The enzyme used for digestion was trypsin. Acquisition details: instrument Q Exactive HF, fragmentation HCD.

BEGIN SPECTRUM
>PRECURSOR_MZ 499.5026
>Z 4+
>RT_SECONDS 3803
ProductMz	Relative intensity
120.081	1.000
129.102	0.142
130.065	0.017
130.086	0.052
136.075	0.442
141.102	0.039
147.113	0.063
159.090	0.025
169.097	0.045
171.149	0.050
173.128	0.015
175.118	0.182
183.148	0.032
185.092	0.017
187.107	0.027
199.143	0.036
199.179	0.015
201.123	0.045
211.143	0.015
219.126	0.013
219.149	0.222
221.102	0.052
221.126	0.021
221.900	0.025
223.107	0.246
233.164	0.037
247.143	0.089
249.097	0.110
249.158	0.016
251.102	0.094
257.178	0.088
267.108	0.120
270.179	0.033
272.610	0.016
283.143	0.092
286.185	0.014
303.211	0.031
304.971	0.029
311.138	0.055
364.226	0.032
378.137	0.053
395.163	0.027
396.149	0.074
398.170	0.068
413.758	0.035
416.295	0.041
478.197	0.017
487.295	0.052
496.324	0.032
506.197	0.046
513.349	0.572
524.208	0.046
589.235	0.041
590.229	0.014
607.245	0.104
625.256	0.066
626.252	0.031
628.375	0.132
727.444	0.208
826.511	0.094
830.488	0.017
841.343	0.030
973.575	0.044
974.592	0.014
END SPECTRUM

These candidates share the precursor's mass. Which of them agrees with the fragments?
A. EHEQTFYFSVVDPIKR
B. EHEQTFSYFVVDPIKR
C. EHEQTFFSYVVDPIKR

Option B. Series b and y, matched ions: 14 for A, 16 for B and 14 for C.

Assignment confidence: 99%
Fragment assignments: 120.081 Imm-F, 513.349 y4, 136.075 Imm-Y, 223.107 int(SY-CO), 219.149 int(FV-CO), 727.444 y6, 175.118 y1, 628.375 y5, 267.108 b2, 249.097 b2-H2O, 607.245 b5-H2O, 251.102 int(SY), 826.511 y7, 283.143 int(YF-CO), 247.143 int(FV), 257.178 y4 2+, 396.149 b3, 398.170 int(FSY), 625.256 b5, 311.138 int(YF), 378.137 b3-H2O, 487.295 y8 2+, 171.149 int(VV-CO), 506.197 b4-H2O, 524.208 b4, 973.575 y8, 416.295 y3, 199.143 int(VV), 413.758 y7 2+, 183.148 int(PI-CO), 496.324 y4-NH3, 364.226 y6 2+, 303.211 y2, 841.343 b7-H2O, 395.163 int(HEQ), 211.143 int(PI), 286.185 y2-NH3